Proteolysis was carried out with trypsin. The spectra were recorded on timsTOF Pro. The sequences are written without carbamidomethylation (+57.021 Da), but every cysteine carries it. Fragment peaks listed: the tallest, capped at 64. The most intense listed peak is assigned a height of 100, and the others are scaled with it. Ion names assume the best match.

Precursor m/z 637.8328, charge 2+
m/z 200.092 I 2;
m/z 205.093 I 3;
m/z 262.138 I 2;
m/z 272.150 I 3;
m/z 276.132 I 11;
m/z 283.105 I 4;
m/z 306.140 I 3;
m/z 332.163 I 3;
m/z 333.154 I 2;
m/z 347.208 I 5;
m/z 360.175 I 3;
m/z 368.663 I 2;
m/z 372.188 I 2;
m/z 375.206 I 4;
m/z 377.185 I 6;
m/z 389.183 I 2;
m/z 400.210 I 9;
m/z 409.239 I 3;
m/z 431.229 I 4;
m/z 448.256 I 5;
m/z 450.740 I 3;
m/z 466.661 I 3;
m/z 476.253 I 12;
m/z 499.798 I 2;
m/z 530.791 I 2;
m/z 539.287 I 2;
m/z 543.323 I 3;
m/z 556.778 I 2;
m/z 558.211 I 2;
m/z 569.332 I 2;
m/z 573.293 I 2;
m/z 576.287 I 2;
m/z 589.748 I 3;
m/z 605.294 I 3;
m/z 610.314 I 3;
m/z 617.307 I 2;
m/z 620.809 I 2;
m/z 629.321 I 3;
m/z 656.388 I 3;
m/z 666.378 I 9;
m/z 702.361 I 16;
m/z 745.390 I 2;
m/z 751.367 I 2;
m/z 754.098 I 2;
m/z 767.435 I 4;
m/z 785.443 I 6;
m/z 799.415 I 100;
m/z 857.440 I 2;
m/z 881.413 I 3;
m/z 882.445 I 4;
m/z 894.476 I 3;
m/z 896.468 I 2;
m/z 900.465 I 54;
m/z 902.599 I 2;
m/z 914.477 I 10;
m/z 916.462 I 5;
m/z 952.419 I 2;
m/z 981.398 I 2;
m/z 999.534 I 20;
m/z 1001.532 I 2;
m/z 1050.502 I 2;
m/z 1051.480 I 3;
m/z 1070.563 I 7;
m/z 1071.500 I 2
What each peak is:
262.138,y2 +KD
702.361,y6
799.415,y7 +P
400.210,y7++
900.465,y8 +T
450.740,y8++
999.534,y9 +V
1070.563,y10 +A
205.093,b2 +GF
276.132,b3 +A
375.206,b4 +V
476.253,b5 +T
573.293,b6 +P
882.445,y8-H2O
894.476,b9-H2O
347.208,a4
448.256,a5
629.321,precursor-NH3++
666.378,PPELTK internal
Proposed sequence: GFAVTPPELTKD
Estimated confidence: 99%
Calculated mass: 1273.6554 Da
Precursor mass error: -3.4 ppm
Matched intensity: 68%
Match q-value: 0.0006
Observed mass: 1273.651 Da
Termini: one end was not made by the enzyme
Order not fixed by the main ion series: G1-F2, P7-T10, K11-D12